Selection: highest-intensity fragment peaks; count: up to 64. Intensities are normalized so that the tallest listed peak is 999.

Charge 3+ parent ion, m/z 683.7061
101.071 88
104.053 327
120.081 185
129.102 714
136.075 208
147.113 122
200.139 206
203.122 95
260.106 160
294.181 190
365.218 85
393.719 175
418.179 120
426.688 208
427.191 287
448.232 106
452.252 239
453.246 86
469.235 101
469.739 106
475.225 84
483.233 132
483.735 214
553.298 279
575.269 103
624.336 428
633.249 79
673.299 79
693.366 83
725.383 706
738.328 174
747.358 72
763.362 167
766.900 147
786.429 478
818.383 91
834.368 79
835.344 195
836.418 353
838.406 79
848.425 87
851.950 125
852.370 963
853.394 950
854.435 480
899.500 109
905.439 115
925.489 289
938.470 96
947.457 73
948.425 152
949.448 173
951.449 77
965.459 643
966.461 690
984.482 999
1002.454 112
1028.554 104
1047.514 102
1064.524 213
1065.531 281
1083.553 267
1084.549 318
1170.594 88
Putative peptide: AKFGIFGDGKELPQLAMAR
Conf.: very high
Other contenders: none found
Modifications: none
Monoisotopic mass: 2048.0877 Da
Intensity explained: 18%
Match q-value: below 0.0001
Taxon: Cellulophaga lytica
Order not fixed by the main ion series: A1-K2, G4-I5, G7-D8, G9-K10, P13-L15, A16-R19
Ions assigned: y(4) at 448.232; y(7) at 786.429; y(7)^2 at 393.719; y(8) at 899.500; y(9) at 1028.554; y(13)^2 at 693.366; y(14)^2 at 766.900; y(16)^2 at 851.950; y(17)^2 at 925.489; b(2) at 200.139; b(8) at 836.418; imm. Q at 101.071; imm. M at 104.053; imm. F at 120.081

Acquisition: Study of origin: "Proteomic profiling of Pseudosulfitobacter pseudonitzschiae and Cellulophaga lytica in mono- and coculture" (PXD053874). The study covers Cellulophaga lytica and Pseudosulfitobacter pseudonitzschiae. Digest: trypsin. The measurements used Orbitrap Exploris 480 as the mass spectrometer and HCD for fragmentation.